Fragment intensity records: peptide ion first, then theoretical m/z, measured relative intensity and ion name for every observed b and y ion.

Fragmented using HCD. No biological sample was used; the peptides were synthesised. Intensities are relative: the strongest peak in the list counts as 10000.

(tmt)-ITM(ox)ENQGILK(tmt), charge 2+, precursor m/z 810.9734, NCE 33
343.254:9199 "b1+" / 376.276:10000 "y1+"
444.302:3899 "b2+" / 489.360:7598 "y2+"
591.337:500 "b3+" / 602.444:1200 "y3+"
659.465:4700 "y4+" / 720.380:1000 "b4+"
787.524:2000 "y5+" / 834.423:700 "b5+"
901.567:2900 "y6+" / 962.481:800 "b6+"
1019.503:900 "b7+" / 1030.609:1801 "y7+"
1132.587:800 "b8+" / 1177.645:500 "y8+"
1245.671:700 "b9+" / 1278.693:1200 "y9+"

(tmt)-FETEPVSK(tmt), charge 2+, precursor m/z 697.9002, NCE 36
376.276:1801 "y1+" / 377.239:2500 "b1+"
463.308:3000 "y2+" / 506.281:3501 "b2+"
562.376:400 "y3+" / 607.329:2100 "b3+"
659.429:10000 "y4+" / 736.371:6699 "b4+"
788.472:1300 "y5+" / 833.424:800 "b5+"
889.519:2200 "y6+" / 932.493:1200 "b6+"
1018.562:1801 "y7+" / 1019.525:1000 "b7+"

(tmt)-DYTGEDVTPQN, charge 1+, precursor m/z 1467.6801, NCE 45
133.061:200 "y1+" / 261.119:200 "y2+"
345.197:10000 "b1+" / 358.172:200 "y3+"
508.260:2100 "b2+" / 609.308:1100 "b3+"
666.330:900 "b4+" / 795.372:900 "b5+"
910.399:2200 "b6+"

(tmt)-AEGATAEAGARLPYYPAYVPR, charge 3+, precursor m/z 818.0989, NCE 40
175.119:9399 "y1+" / 272.172:4399 "y2+"
301.207:3101 "b1+" / 371.240:1000 "y3+"
430.250:1600 "b2+" / 487.271:900 "b3+"
534.303:800 "y4+" / 558.308:1801 "b4+"
605.341:400 "y5+" / 607.820:2600 "b11++"
659.356:3401 "b5+" / 664.362:1801 "b12++"
697.883:500 "y11++" / 702.393:5098 "y6+"
730.393:3701 "b6+" / 794.420:4099 "b14++"
797.430:6201 "y14++" / 859.436:4299 "b7+"
861.952:2500 "y15++" / 865.457:1700 "y7+"
875.952:4099 "b15++" / 924.478:1300 "b16++"
930.473:2000 "b8+" / 947.994:500 "y17++"
959.997:4099 "b17++" / 983.513:600 "y18++"
987.494:1700 "b9+" / 1012.023:1500 "y19++"
1028.520:1700 "y8+" / 1041.528:1899 "b18++"
1058.532:1200 "b10+" / 1076.545:1300 "y20++"
1091.062:600 "b19++" / 1125.573:10000 "y9+"
1139.589:1500 "b20++" / 1238.657:2600 "y10+"
1394.758:800 "y11+"

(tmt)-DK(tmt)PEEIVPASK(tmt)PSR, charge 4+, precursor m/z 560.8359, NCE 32
175.119:3086 "y1+" / 324.533:319 "y7+++"
345.197:4363 "b1+" / 351.731:7871 "b2++"
358.734:425 "y4++" / 359.204:1809 "y3+"
400.258:532 "b3++" / 402.250:425 "y5++"
437.769:213 "y6++" / 464.779:3723 "b4++"
486.295:8936 "y7++" / 513.630:425 "y12+++"
529.300:9043 "b5++" / 535.830:1809 "y8++"
585.842:10000 "b6++" / 592.372:2340 "y9++"
628.047:6064 "b11+++" / 632.715:6807 "y13+++"
635.376:8726 "b7++" / 656.893:1702 "y10++"
689.408:4148 "b13+++" / 702.455:425 "b2+"
719.421:319 "b9++" / 721.414:425 "y11++"
769.941:4148 "y12++" / 803.494:425 "y5+"
874.531:213 "y6+" / 971.584:2766 "y7+"
1070.652:213 "y8+" / 1170.677:213 "b6+"
1269.745:319 "b7+"

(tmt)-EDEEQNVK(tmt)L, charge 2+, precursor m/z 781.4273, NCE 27
359.213:4500 "b1+" / 474.240:10000 "b2+"
489.360:5698 "y2+" / 588.428:1801 "y3+"
603.282:3501 "b3+" / 702.471:2100 "y4+"
715.880:1899 "b8++" / 732.325:3701 "b4+"
830.530:2700 "y5+" / 860.383:1801 "b5+"
959.572:1801 "y6+" / 974.426:1200 "b6+"
1073.495:2100 "b7+" / 1088.615:3501 "y7+"
1203.642:1400 "y8+"